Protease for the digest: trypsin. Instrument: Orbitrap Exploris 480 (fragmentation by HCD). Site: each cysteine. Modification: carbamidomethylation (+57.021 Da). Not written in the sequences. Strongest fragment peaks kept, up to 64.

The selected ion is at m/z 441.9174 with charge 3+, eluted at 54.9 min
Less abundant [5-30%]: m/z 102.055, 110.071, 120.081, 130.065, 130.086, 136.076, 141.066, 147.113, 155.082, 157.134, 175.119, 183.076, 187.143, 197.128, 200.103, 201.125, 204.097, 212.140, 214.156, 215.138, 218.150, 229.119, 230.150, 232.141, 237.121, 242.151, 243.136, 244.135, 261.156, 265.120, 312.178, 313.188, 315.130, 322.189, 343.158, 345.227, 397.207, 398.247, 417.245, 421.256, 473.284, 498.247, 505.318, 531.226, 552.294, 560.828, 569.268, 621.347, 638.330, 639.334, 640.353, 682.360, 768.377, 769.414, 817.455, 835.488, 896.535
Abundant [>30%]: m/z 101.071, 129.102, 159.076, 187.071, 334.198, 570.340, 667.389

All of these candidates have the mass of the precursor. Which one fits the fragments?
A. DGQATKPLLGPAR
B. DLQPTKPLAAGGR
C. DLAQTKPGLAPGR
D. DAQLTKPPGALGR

D, peptide DAQLTKPPGALGR.

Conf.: very strong, 99%
Matched peaks: imm. Q 101.071, a2 159.076, y1 175.119, b2 187.071, y2 232.141, GAL internal 242.151, AQL internal 313.188, b3 315.130, y7++ 334.198, y3 345.227, y8++ 398.247, y5 473.284, y10++ 505.318, y11-NH3++ 560.828, y6 570.340, y7 667.389, y9 896.535